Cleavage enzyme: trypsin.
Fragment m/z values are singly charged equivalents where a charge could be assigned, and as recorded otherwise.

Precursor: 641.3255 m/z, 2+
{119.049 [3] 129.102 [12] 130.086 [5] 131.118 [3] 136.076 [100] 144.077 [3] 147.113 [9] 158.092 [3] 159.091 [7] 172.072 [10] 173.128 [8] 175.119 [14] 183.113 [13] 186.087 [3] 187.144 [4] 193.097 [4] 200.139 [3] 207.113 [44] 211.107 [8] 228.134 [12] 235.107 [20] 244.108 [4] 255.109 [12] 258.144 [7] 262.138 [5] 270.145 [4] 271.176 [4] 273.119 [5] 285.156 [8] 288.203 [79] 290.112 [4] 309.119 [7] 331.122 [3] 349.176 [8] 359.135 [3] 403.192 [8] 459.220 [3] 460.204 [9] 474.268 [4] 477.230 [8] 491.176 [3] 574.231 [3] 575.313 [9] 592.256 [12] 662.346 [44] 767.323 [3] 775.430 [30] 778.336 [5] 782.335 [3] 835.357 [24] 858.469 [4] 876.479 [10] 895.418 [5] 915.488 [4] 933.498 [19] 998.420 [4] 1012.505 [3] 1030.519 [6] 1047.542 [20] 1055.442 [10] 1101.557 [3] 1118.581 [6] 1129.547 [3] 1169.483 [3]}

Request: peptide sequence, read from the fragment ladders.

The precursor, m/z 641.3255 with charge state 2+, has neutral mass 1280.636 Da.

Reading from the C-terminal end, the y series starts at water plus a proton (19.018):
y1 175.119: +156.101 = R
y2 288.203: +113.084 = L/I
y ion 474.268: +186.065 = possibly W, or A + D, or E + G
y ion 575.313: +101.045 = T
y ion 662.346: +87.033 = S
y ion 775.430: +113.084 = L/I
y ion 876.479: +101.049 = T
y ion 933.498: +57.019 = G
y ion 1047.542: +114.044 = N
y ion 1118.581: +71.039 = A
Mass difference, last y ion to MH+: 163.06 = Y

Result: YANGTLST{186.065}LR, incomplete where a mass is shown. L is written for L/I.

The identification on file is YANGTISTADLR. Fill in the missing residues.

Gap 186.065 -> AD (186.064)
The whole peptide comes to 1280.636 Da, against 1280.636 measured.

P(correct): 99%
Fragment assignments: 136.076 = immonium Y; 144.077 = NG-CO internal; 158.092 = y1-NH3; 172.072 = NG internal; 175.119 = y1; 186.087 = AN internal; 207.113 = a2; 235.107 = b2; 255.109 = NGT-H2O internal; 271.176 = y2-NH3; 273.119 = NGT internal; 288.203 = y2; 474.268 = y4; 575.313 = y5; 662.346 = y6; 775.430 = y7; 858.469 = y8-H2O; 876.479 = y8; 915.488 = y9-H2O; 933.498 = y9; 1030.519 = y10-NH3; 1047.542 = y10; 1101.557 = y11-NH3; 1118.581 = y11